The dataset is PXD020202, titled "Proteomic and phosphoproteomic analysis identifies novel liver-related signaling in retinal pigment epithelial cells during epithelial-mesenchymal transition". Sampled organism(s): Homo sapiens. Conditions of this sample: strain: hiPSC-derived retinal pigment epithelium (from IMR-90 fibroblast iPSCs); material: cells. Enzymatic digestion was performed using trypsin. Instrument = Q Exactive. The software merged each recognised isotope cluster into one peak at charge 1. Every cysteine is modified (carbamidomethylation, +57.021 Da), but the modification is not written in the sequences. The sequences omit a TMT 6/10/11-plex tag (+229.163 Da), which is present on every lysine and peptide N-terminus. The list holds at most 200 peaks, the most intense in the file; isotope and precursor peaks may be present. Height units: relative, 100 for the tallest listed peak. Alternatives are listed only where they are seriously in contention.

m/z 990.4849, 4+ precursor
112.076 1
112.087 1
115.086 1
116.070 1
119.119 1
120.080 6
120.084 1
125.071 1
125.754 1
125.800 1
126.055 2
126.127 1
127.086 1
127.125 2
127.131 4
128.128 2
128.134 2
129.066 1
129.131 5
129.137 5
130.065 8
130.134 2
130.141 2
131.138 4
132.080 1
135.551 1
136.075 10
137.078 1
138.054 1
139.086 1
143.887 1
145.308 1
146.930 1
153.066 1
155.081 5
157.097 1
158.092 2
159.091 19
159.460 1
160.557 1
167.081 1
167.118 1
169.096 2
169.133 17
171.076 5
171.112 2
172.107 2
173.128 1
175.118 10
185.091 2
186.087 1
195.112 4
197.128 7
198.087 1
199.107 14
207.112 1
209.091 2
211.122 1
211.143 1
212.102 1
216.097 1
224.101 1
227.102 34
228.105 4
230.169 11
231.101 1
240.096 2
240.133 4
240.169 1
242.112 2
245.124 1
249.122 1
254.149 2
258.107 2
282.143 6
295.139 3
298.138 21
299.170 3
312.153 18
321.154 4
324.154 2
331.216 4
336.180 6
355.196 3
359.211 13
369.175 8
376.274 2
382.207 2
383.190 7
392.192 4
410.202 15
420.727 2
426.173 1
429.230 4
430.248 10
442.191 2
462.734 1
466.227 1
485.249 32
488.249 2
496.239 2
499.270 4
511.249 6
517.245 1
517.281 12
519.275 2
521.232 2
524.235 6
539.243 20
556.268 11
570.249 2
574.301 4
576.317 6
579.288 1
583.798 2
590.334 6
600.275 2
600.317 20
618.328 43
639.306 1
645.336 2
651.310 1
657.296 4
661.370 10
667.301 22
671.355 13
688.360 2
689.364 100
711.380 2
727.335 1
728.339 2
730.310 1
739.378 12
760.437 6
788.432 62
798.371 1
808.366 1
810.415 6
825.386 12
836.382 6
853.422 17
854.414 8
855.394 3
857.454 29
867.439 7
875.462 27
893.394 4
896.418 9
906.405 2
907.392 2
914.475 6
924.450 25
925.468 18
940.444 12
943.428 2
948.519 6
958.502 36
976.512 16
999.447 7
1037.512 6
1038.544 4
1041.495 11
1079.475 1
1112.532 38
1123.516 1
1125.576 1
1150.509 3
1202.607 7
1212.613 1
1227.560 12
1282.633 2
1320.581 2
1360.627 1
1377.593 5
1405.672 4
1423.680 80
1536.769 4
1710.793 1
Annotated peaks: 112.09 (Imm-R-NH3); 120.08 (Imm-F); 126.13 (tag reporter); 127.13 (tag reporter); 127.13 (tag reporter); 128.13 (tag reporter); 128.13 (tag reporter); 129.13 (tag reporter); 129.14 (tag reporter); 130.13 (tag reporter); 130.14 (tag reporter); 131.14 (tag reporter); 136.08 (Imm-Y); 137.08 (Imm-Y isotope); 157.10 (VG internal); 158.09 (y1-NH3); 159.09 (Imm-W); 167.08 (PS-H2O internal); 167.12 (PP-CO internal); 169.10 (AP internal); 169.13 (PV-CO internal); 171.11 (AV internal); 175.12 (y1); 185.09 (PS internal); 195.11 (PP internal); 197.13 (PV internal); 198.09 (SQ-H2O internal); 199.11 (TP internal); 209.09 (PE-H2O internal); 211.14 (IP internal); 216.10 (SQ internal); 227.10 (PE internal); 228.11 (PE internal isotope); 230.17 (cleaved tag); 240.10 (QE-H2O internal); 254.15 (PVG internal); 258.11 (QE internal); 282.14 (PPS internal); 298.14 (PEA internal); 312.15 (PVD internal); 321.15 (y2-NH3); 324.15 (PEP internal); 331.22 (a1); 359.21 (b1); 369.18 (PVGD internal); 383.19 (PVDA internal); 410.20 (PPSQ internal); 430.25 (b2); 442.19 (PSQE internal); 485.25 (y3); 499.27 (b3-H2O); 517.28 (b3); 524.24 (PEAPE internal); 539.24 (PPSQE internal); 570.25 (PSQEQ internal); 590.33 (a4); 600.28 (y4); 600.32 (b4-H2O); 618.33 (b4); 657.30 (y5); 661.37 (a5); 667.30 (PPSQEQ internal); 671.36 (b5-H2O); 689.36 (b5); 760.44 (a6); 788.43 (b6); 853.42 (y7); 857.45 (b7-H2O); 875.46 (b7); 940.44 (y8); 948.52 (a8); 958.50 (b8-H2O); 976.51 (b8); 1041.50 (y9); 1112.53 (y10); 1202.61 (b10); 1227.56 (y11); 1405.67 (y13-H2O); 1423.68 (y13); 1536.77 (y14)
ID: EASTAVSTPEAPEPPSQEQWAIPVDATSPVGDFYR
How sure: 0.99
Other contenders: none in contention
Chemical formula: C173[13C]4H265N42[15N]O60 | Calculated monoisotopic mass: 3957.9111 Da | Mass error: -0.2 ppm | Protein match: Superkiller complex protein 2 (SKIC2, Q15477) | Protein positions: 264-298 | Organism: Homo sapiens | Observed mass: 3957.910 Da | Order taken from the database: P9-E10, A11-A21, P23-V24, P29-V30, F33-Y34